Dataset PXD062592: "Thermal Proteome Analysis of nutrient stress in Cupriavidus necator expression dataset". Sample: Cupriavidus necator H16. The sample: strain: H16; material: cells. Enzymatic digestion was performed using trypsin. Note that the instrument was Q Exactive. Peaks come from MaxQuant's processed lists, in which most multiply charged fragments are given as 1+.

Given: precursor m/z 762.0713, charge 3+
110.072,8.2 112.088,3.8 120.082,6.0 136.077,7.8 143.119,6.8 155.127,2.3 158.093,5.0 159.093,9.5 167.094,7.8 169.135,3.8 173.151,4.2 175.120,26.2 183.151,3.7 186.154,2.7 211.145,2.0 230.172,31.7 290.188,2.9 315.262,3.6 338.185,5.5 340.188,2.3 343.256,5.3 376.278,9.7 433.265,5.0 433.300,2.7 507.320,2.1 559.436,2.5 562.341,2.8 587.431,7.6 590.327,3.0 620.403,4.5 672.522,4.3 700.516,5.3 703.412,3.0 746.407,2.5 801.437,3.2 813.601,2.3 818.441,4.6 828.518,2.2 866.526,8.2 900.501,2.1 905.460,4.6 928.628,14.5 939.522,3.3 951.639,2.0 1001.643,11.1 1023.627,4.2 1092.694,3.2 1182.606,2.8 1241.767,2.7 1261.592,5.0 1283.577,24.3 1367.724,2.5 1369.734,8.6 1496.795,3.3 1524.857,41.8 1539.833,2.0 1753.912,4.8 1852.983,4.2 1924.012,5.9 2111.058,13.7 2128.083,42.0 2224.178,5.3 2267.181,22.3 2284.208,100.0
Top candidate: [TMT6plex]-K[TMT6plex]IVSDGNGMNAWVAWR + a sodium ion in place of a proton (+21.982 Da) (site open)
Confidence in the match: 90%
Protein match: Lysozyme C (LYZ, P00698); Location: 115-130; Observed mass: 2283.192 Da
Peak assignments: 112.088 imm R-NH3, 158.093 y1-NH3, 159.093 imm W, 175.120 y1, 230.172 cleaved tag, 559.436 a1, 587.431 b1, 672.522 a2, 700.516 b2, 1023.627 b5, 1261.592 y11, 1496.795 b10, 1753.912 b12, 1852.983 b13, 1924.012 b14, 2284.208 precursor